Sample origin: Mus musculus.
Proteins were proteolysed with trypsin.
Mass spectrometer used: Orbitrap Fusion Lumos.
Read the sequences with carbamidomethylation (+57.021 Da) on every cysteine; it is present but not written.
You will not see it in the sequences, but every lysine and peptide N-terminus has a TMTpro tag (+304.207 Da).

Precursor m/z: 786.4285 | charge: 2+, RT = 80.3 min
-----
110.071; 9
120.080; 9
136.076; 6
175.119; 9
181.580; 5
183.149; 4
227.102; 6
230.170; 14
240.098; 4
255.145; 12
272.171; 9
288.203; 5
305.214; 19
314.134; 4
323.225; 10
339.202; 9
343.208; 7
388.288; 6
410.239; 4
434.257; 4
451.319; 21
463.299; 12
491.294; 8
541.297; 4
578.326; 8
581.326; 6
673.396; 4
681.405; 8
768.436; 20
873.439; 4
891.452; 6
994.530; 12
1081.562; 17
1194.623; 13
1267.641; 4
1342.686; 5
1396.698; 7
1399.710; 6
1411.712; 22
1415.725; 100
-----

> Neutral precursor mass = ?
M = (m/z − 1.00728) × 2 = 1570.842 Da.

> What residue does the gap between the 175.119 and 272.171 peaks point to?
The spacing of 97.052 matches proline (P), whose residue mass is 97.053.

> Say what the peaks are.
y7 at 768.436, whole tag at 305.214, y10 at 1081.562, y2-NH3 at 255.145, a1 at 463.299, y9 at 994.530, y1 at 175.119, internal PLQ at 339.202, y2 at 272.171, b2 at 578.326, b1 at 491.294, y6 at 681.405, y3 at 343.208, b5 at 891.452, b5-H2O at 873.439, internal SPE at 314.134, internal PLQA at 410.239

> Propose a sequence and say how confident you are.
WSPESPLQAPR
Conf.: 0.99